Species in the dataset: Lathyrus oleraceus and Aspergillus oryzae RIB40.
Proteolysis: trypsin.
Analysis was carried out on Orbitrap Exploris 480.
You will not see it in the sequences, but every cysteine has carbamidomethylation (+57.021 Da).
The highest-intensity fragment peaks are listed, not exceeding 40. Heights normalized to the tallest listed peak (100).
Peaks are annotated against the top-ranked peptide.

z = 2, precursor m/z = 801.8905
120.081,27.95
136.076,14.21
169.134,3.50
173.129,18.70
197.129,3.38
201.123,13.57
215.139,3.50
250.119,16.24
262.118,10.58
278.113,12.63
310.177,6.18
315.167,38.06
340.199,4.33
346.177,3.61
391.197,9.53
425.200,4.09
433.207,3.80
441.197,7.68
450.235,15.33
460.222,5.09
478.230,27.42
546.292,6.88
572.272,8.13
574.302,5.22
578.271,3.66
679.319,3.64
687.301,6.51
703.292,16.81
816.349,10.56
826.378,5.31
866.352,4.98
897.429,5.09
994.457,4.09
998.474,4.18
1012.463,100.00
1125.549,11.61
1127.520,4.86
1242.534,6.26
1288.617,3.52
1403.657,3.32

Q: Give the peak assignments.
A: 120.08 F immonium; 136.08 Y immonium; 169.13 internal PV-CO; 173.13 a2; 197.13 internal PV; 201.12 b2; 250.12 internal NY-CO; 278.11 internal NY; 310.18 y2; 315.17 b3; 391.20 internal LNY; 425.20 y3; 441.20 internal PVED; 450.24 a4; 460.22 b4-H2O; 478.23 b4; 572.27 y4; 687.30 y5; 703.29 internal PVEDFD; 816.35 y6; 994.46 y8-H2O; 1012.46 y8; 1125.55 y9; 1288.62 y10

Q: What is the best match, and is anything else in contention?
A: SLNYIPVEDFDYK
Conf.: 0.99